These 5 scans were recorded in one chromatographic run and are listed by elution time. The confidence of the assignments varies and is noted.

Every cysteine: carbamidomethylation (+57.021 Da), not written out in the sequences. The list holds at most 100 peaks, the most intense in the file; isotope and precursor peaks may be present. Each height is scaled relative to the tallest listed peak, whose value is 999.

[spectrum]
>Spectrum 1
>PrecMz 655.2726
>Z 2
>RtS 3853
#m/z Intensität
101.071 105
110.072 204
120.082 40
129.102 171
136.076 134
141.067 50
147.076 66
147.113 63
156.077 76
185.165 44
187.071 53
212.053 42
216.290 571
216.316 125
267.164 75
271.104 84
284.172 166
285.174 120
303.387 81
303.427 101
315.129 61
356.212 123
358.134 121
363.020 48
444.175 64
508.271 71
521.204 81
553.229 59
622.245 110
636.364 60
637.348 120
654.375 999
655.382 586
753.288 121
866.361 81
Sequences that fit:
1. ADQELMTYSHD: 0.99
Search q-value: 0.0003
Peaks accounted for: 101.071 -> Imm-Q, 110.072 -> Imm-H, 136.076 -> Imm-Y, 187.071 -> b2, 271.104 -> y2, 315.129 -> b3, 358.134 -> y3, 444.175 -> b4, 521.204 -> y4, 553.229 -> y9-H2O²⁺, 622.245 -> y5, 753.288 -> y6, 866.361 -> y7

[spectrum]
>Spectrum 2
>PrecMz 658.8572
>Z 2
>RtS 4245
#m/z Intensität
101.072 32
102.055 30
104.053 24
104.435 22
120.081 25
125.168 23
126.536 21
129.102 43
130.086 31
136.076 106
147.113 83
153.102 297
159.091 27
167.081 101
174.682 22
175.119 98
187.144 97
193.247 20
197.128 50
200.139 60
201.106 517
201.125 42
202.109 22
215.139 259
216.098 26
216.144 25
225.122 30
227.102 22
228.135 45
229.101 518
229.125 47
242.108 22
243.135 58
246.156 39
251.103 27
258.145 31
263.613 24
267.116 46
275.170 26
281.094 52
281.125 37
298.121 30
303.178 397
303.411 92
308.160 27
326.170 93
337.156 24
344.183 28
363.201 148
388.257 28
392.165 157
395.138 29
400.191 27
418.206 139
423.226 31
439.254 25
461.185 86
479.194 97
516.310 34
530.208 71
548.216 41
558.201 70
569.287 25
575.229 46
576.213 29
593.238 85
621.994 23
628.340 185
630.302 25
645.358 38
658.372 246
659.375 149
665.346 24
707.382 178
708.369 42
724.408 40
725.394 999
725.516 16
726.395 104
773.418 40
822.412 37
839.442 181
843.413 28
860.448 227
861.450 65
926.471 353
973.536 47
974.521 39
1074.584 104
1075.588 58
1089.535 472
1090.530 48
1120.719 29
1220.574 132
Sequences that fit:
1. EITLSQEQIQK: 0.99
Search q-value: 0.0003
Peaks accounted for: 101.072 -> Imm-Q, 102.055 -> a1, 129.102 -> y1-H2O, 130.086 -> y1-NH3, 147.113 -> y1, 215.139 -> a2, 216.144 -> a2 M+1, 225.122 -> b2-H2O, 243.135 -> b2, 258.145 -> y2-NH3, 275.170 -> y2, 326.170 -> b3-H2O, 344.183 -> b3, 388.257 -> y3, 439.254 -> b4-H2O, 645.358 -> y5, 773.418 -> y6, 860.448 -> y7, 861.450 -> y7 M+1, 973.536 -> y8, 1074.584 -> y9, 1075.588 -> y9 M+1

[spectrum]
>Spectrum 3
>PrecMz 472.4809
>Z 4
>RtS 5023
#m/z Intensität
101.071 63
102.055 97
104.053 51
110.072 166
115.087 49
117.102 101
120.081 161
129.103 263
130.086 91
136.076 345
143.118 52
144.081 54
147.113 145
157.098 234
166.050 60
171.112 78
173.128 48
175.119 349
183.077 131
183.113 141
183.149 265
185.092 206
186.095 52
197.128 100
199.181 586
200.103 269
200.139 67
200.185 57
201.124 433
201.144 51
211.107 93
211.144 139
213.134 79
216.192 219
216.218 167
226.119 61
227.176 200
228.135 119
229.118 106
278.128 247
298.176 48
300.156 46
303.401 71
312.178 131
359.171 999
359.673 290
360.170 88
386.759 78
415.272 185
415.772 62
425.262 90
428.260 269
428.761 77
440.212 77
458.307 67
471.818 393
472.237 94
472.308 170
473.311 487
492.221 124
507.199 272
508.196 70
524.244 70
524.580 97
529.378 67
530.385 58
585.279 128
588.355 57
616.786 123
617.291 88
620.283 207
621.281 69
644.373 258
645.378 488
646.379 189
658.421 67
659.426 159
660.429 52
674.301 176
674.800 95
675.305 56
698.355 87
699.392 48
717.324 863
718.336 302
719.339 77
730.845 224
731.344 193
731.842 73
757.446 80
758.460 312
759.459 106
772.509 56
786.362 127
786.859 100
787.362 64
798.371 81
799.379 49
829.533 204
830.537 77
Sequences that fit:
1. AQVQLDSD[Dehydrated]HLEEDIHR: 0.65
2. AQVQLDS[Dehydrated]DHLEEDIHR: 0.20
3. another sequence or form: 0.15
Localization is not certain.
Peaks accounted for, assuming the first: 101.071 -> Imm-Q, 102.055 -> Imm-E, 110.072 -> Imm-H, 175.119 -> y1, 183.077 -> b2-NH3, 200.103 -> b2, 213.134 -> y3²⁺, 312.178 -> y2, 425.262 -> y3, 616.786 -> y10²⁺, 617.291 -> y10²⁺ M+1, 730.845 -> y12²⁺, 731.344 -> y12²⁺ M+1, 731.842 -> y12²⁺ M+2, 786.362 -> y13-NH3²⁺, 786.859 -> y13-NH3²⁺ M+1, 787.362 -> y13-NH3²⁺ M+2, 798.371 -> y6, 799.379 -> y6 M+1

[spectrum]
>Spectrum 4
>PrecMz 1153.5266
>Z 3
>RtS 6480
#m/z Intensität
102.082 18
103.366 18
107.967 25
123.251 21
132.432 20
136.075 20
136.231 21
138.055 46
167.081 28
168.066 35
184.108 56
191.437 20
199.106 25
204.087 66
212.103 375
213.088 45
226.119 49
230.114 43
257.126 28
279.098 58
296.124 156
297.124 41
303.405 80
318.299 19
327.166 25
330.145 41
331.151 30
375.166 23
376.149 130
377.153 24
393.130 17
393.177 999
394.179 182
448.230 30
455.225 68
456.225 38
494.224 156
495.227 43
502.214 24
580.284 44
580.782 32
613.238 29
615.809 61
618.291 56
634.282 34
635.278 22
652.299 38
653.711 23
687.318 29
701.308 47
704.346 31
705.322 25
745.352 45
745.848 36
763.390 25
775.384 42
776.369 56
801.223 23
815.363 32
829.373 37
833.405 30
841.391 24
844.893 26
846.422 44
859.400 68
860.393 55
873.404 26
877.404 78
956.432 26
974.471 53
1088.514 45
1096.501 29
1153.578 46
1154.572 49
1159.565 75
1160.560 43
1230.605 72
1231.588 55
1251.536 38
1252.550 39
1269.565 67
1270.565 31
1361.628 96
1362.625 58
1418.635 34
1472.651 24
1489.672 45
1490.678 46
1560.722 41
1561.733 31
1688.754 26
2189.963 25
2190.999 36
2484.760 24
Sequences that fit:
1. NPHVQQAAQNAAMGAAQGAMNQPQTQYSATPNY: 0.99
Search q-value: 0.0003
Peaks accounted for: 136.075 -> Imm-Y, 184.108 -> a2, 199.106 -> int(TP), 212.103 -> b2, 226.119 -> int(QP), 230.114 -> int(QT), 257.126 -> int(QQ), 279.098 -> y2-NH3, 296.124 -> y2, 297.124 -> y2 M+1, 327.166 -> int(PQT), 375.166 -> y3-H2O, 376.149 -> y3-NH3, 377.153 -> y3-NH3 M+1, 393.177 -> y3, 394.179 -> y3 M+1, 448.230 -> b4, 455.225 -> int(QPQT), 456.225 -> int(QPQT) M+1, 494.224 -> y4, 495.227 -> y4 M+1, 580.284 -> b11²⁺, 580.782 -> b11²⁺ M+1, 615.809 -> b12²⁺, 618.291 -> int(PQTQY), 634.282 -> y6-H2O, 635.278 -> y6-NH3, 652.299 -> y6, 687.318 -> b6-NH3, 701.308 -> b14-NH3²⁺, 704.346 -> b6, 705.322 -> int(PQTQYS), 745.352 -> b15²⁺, 745.848 -> b15²⁺ M+1, 775.384 -> b7, 815.363 -> y7, 844.893 -> b17²⁺, 846.422 -> b8, 873.404 -> b18²⁺, 974.471 -> b9, 1088.514 -> b10, 1159.565 -> b11, 1160.560 -> b11 M+1, 1230.605 -> b12, 1252.550 -> y11-NH3, 1269.565 -> y11, 1270.565 -> y11 M+1, 1361.628 -> b13, 1362.625 -> b13 M+1, 1418.635 -> b14, 1472.651 -> b15-NH3, 1489.672 -> b15, 1490.678 -> b15 M+1, 1560.722 -> b16, 1561.733 -> b16 M+1, 2189.963 -> b22

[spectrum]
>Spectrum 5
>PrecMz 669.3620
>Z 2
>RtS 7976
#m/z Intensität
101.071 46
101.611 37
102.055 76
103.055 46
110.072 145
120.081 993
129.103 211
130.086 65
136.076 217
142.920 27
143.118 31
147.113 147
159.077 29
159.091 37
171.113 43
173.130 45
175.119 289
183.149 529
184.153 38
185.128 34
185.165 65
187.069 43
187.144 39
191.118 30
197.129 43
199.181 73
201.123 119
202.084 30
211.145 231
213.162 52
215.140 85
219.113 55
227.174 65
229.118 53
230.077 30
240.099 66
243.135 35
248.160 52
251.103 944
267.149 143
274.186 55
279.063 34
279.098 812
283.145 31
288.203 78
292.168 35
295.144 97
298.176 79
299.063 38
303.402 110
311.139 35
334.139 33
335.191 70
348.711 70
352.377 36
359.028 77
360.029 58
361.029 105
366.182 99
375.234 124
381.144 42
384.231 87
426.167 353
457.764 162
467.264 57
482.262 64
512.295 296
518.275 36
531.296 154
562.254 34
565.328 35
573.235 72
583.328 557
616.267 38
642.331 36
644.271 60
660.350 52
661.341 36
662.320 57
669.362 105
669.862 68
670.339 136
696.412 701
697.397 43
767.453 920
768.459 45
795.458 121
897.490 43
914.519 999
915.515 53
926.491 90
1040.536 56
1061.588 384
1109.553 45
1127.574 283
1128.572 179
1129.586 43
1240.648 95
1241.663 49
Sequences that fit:
1. PLSNMVLTFSTK: 0.98
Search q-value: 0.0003
Peaks accounted for: 120.081 -> Imm-F, 129.103 -> y1-H2O, 130.086 -> y1-NH3, 147.113 -> y1, 183.149 -> a2, 184.153 -> a2 M+1, 211.145 -> b2, 248.160 -> y2, 298.176 -> b3, 335.191 -> y3, 482.262 -> y4, 642.331 -> b6, 660.350 -> prec-H2O²⁺, 669.362 -> prec²⁺, 669.862 -> prec²⁺ M+1, 795.458 -> y7, 926.491 -> y8, 1040.536 -> y9, 1109.553 -> y10-H2O, 1127.574 -> y10, 1128.572 -> y10 M+1, 1240.648 -> y11

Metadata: The sample was sourced from Homo sapiens. Experimental condition: material: brain tissue; clinical group: idiopathic Parkinson's disease. The digest was prepared with trypsin. Instrument used: Q Exactive HF. Fragmentation used: HCD.